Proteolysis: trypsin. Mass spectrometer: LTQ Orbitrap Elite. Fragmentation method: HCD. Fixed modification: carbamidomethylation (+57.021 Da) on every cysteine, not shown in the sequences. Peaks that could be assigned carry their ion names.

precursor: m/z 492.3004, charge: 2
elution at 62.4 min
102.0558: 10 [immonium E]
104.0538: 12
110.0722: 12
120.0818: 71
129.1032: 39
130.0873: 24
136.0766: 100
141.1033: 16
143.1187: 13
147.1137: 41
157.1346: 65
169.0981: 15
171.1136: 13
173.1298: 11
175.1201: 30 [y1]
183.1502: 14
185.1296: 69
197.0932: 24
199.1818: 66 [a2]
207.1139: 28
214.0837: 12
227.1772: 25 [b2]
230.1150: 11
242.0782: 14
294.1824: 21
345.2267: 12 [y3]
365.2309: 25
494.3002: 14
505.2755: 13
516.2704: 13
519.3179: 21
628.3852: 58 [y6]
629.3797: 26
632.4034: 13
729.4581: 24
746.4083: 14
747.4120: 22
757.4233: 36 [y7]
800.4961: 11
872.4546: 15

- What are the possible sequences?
  IIEPSVGLR
Confidence: almost certain, 99%
Another precursor seems to contribute: ALAPITGTLK [z=2] - y1 (147.1137), b2 (185.1296), y5 (519.3179), y6 (632.4034), y7 (729.4581), y8 (800.4961)